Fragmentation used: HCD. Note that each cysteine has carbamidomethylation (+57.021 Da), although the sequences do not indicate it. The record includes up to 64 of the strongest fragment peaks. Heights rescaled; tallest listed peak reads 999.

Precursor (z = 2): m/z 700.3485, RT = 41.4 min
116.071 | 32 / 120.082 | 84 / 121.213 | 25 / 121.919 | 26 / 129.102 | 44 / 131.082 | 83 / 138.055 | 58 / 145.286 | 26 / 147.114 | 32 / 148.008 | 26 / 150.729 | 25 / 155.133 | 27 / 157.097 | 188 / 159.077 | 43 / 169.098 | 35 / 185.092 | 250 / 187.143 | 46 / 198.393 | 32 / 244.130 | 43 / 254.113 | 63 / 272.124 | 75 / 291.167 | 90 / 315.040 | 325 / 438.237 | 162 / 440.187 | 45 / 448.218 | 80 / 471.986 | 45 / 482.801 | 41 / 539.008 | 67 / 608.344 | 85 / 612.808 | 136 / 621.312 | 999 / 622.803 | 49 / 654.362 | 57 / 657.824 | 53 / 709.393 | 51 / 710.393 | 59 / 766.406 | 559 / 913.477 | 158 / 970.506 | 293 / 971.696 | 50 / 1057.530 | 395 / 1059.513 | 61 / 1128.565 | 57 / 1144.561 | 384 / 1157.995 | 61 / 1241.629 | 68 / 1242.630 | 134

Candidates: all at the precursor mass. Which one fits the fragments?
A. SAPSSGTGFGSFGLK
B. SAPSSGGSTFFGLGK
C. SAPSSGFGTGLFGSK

Candidate C, SAPSSGFGTGLFGSK.

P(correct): 99%
Fragment annotation:
147.114 → y1+
291.167 → y3+
438.237 → y4+
608.344 → y6+
709.393 → y7+
766.406 → y8+
913.477 → y9+
970.506 → y10+
1057.530 → y11+
1144.561 → y12+
1241.629 → y13+
621.312 → y13++
159.077 → b2+
129.102 → y1-H2O+
612.808 → y13-NH3++
131.082 → a2+
157.097 → internal PS-CO
169.098 → internal AP
185.092 → internal PS
254.113 → internal PSS-H2O
272.124 → internal PSS
120.082 → immonium F